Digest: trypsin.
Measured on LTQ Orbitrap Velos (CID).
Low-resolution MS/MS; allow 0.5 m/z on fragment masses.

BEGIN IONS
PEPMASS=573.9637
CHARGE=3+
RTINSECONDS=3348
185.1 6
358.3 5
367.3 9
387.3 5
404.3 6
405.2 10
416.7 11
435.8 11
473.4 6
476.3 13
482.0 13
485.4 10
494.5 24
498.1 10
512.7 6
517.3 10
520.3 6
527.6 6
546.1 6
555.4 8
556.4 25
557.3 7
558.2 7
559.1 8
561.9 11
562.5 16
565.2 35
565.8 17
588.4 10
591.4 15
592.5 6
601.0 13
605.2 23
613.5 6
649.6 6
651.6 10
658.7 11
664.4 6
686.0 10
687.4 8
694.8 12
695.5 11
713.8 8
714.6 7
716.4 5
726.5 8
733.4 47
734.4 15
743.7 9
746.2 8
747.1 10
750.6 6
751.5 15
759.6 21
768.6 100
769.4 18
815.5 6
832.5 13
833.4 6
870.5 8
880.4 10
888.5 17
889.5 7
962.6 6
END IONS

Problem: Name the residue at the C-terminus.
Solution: Lysine (K)

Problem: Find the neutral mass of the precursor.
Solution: In daltons, 1718.869, from (m/z − 1.00728) × 3.

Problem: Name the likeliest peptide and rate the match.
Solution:
1. ALFSTAPSLVQEAEEK	0.99

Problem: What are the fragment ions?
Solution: 405.2 (y3), 476.3 (y4), 605.2 (y5), 733.4 (y6), 367.3 (y6^2), 832.5 (y7), 473.4 (y8^2), 565.2 (y10^2), 601.0 (y11^2), 651.6 (y12^2), 694.8 (y13^2), 768.6 (y14^2), 185.1 (b2), 520.3 (b5), 591.4 (b6), 888.5 (b9), 494.5 (b10^2), 658.7 (b13^2), 387.3 (y3-H2O), 716.4 (y6-NH3), 815.5 (y7-NH3), 686.0 (y13-H2O^2), 870.5 (b9-H2O), 435.8 (b9-H2O^2), 485.4 (b10-H2O^2), 649.6 (b13-H2O^2), 592.5 (b6+i), 734.4 (y6+i), 833.4 (y7+i), 889.5 (b9+i)

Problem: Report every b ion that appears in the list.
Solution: b2, b5, b6, b9, b10 and b13.

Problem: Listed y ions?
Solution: y3, y4, y5, y6, y7, y8, y10, y11, y12, y13 and y14.

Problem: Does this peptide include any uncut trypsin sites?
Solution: No site was missed.

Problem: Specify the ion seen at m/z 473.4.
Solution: m/z 473.4, ion y8^2, the last 8 residues (LVQEAEEK), charge 2+.